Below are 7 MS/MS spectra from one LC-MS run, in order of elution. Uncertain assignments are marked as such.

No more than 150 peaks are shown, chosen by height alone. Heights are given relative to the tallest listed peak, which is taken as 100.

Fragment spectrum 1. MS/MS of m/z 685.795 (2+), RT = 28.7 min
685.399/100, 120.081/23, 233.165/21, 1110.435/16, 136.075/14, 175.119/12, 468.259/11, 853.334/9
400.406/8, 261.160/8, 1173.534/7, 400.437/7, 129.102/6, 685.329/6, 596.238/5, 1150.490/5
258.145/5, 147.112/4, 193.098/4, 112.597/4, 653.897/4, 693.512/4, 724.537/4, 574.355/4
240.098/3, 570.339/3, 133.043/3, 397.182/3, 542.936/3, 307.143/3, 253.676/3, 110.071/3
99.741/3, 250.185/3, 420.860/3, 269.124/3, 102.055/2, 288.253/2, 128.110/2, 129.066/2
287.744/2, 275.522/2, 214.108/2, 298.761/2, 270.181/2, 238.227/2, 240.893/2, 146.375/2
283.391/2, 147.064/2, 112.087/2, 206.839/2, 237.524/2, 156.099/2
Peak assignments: Imm-F 120.08; a(2) 233.17; y(9) 1110.44; y(7) 853.33; b(2) 261.16; y(1)-H2O 129.10; y(5) 596.24; y(1) 147.11; Imm-C(cam) 133.04; y(2) 307.14; Imm-E 102.06
Proposed sequence: FLEQEQDSSC(+57.02)K
P(correct): 75%
Alternative assignments: other - 25%
Measured neutral mass: 1369.575 Da

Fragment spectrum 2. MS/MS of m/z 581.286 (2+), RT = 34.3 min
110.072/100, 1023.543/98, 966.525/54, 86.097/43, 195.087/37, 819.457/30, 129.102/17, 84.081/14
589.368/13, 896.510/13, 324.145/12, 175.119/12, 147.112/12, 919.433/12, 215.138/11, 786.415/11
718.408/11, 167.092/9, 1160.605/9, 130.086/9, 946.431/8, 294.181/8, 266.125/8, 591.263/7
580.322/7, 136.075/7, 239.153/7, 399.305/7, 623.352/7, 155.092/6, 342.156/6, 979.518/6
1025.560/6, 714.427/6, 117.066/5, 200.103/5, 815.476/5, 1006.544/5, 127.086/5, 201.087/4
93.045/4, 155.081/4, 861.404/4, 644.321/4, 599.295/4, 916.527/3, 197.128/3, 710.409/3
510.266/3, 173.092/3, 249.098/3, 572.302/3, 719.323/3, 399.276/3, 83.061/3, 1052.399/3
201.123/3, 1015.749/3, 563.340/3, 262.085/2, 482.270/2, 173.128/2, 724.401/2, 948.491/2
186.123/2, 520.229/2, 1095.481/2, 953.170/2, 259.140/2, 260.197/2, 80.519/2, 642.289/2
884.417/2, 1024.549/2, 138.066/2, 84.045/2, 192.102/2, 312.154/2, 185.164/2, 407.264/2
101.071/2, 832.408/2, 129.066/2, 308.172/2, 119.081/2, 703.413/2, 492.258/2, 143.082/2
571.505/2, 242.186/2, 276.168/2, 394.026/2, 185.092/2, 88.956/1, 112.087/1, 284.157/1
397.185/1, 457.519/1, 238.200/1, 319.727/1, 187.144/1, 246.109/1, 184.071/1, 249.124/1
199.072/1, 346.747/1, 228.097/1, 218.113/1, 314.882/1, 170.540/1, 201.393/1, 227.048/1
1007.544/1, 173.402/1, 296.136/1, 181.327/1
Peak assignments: Imm-L/I 86.10; y(1)-H2O 129.10; Imm-K-NH3 84.08; y(1) 147.11; y(8) 919.43; a(2) 215.14; y(1)-NH3 130.09; y(5) 591.26; y(6) 719.32; y(4) 520.23; Imm-E-H2O 84.05; b(3)-H2O 312.15; Imm-Q 101.07; y(7) 832.41; y(5)++ 296.14
Proposed sequence: EISLQAEEDK
P(correct): 75%
Alternative assignments: other - 25%
Measured neutral mass: 1160.557 Da
Probably co-isolated: HGFTETVITR (2+, m/z 580.81): y(1) 175.12; b(2) 195.09; y(2) 276.17; b(3) 342.16; y(5) 589.37; y(6) 718.41; y(7) 819.46; y(8) 966.53; y(9) 1023.54

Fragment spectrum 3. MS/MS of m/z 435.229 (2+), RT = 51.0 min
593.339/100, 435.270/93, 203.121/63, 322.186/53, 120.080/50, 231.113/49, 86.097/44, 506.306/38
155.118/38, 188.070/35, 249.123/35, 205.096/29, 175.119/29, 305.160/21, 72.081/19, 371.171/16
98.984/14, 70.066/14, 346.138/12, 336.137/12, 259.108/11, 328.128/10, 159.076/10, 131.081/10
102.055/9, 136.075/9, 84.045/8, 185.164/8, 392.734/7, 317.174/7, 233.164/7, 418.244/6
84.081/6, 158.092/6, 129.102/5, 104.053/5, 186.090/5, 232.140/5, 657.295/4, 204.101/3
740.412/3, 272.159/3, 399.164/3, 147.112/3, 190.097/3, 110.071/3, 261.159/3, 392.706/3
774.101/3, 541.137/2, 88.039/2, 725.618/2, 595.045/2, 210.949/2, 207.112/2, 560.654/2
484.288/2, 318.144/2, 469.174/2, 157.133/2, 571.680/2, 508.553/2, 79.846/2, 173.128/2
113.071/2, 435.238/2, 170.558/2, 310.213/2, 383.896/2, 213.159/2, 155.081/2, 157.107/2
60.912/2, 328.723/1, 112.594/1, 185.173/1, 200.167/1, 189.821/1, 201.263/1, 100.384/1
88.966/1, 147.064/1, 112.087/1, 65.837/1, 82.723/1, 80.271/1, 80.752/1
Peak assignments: y(5) 593.34; y(2) 322.19; Imm-F 120.08; Imm-L/I 86.10; y(4) 506.31; a(2) 249.12; y(1) 175.12; y(2)-NH3 305.16; b(3)-H2O 346.14; b(2)-H2O 259.11; int. SA 159.08; int. SA-CO 131.08; a(1) 102.06; Imm-E-H2O 84.05; int. IF-CO 233.16; y(3)-NH3 418.24; y(1)-NH3 158.09; y(6) 740.41; int. SAI 272.16; int. IF 261.16; y(1)-H2O 157.11; Imm-R-NH3 112.09
Proposed sequence: EFSAIFR
P(correct): 90%
Protein: Vesicle-fusing ATPase (G4VMW9)
Measured neutral mass: 868.443 Da

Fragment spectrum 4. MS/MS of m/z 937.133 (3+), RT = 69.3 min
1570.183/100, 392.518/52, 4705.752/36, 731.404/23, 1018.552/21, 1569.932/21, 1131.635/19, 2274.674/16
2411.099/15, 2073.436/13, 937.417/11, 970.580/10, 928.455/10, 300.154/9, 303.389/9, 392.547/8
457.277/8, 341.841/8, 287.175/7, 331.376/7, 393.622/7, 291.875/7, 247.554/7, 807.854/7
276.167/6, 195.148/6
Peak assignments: y(7) 731.40; y(10) 1018.55; y(11) 1131.64; y(2) 276.17
Proposed sequence: ETTDGLQSLSM(+15.99)GASGGGILTSVGITSPTR
P(correct): 60%
Alternative assignments: other - 40%
Measured neutral mass: 2808.377 Da

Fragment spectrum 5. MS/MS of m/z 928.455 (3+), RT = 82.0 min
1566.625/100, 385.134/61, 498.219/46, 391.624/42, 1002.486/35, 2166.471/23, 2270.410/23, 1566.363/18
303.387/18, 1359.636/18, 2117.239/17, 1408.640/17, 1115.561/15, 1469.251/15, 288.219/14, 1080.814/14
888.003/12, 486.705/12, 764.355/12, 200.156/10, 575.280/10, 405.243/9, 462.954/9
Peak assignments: -
Proposed sequence: none found
Measured neutral mass: 2782.343 Da

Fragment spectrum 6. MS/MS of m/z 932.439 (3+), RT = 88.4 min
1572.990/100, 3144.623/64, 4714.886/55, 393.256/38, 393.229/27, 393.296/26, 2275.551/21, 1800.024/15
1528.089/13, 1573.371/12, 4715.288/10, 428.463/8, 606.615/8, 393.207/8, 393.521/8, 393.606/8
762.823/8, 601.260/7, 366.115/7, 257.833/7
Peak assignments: -
Proposed sequence: no confident match
Measured neutral mass: 2794.295 Da

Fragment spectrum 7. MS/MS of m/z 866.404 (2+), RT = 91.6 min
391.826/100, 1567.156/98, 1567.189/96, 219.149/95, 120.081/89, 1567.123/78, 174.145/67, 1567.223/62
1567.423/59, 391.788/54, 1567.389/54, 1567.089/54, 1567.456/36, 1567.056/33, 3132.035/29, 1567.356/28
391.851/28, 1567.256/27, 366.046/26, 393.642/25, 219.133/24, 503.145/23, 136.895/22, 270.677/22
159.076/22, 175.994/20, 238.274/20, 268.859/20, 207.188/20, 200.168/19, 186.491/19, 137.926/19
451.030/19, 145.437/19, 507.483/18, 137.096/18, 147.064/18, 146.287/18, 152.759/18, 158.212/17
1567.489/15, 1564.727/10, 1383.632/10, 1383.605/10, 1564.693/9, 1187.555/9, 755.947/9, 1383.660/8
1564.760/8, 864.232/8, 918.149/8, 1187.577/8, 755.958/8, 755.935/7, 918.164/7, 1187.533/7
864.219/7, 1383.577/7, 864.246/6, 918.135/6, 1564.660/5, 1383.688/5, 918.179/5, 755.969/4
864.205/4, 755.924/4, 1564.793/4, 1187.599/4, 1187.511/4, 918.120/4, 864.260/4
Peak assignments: -
Proposed sequence: unassigned
Measured neutral mass: 1730.793 Da

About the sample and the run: Taxonomy: Schistosoma mansoni. Experimental condition: material: esophageal fragment of adult worm; time: adult, 45 days after mouse infection. Enzyme used for proteolysis: trypsin. Analysis was carried out on Q Exactive HF.